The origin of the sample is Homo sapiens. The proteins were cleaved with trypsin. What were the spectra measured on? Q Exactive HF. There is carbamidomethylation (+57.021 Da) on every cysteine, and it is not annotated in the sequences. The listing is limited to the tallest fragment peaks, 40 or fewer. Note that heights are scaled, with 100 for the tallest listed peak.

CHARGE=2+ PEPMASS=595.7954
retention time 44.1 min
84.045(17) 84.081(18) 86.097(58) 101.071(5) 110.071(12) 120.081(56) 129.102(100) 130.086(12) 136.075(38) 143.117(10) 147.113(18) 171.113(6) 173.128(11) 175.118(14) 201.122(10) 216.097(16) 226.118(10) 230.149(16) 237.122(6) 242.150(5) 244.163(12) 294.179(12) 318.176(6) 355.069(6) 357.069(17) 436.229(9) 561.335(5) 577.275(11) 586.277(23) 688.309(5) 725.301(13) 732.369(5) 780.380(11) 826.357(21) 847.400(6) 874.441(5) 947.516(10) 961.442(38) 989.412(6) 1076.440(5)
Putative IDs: {"TKNDFTW(kyn)FK": "85%"}
PTMs: oxidation to kynurenine on W7
Molecular formula: C56H79N13O16
Calculated monoisotopic mass: 1189.5768 Da
Share of listed intensity explained: 43%
Backbone bonds with an ion: 5 of 8
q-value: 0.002
Protein match: Complement factor H (CFH, P08603)
Taxon: Homo sapiens
Precursor neutral mass: 1189.576 Da
Residues whose order the peaks leave open: T1-K2, F5-W7
Fragment annotation:
- imm(K-NH3), 84.081
- imm(F), 120.081
- y1-H2O, 129.102
- y1-NH3, 130.086
- y1, 147.113
- b2, 230.149
- y2, 294.179
- y5, 732.369
- y6, 847.400
- y7, 961.442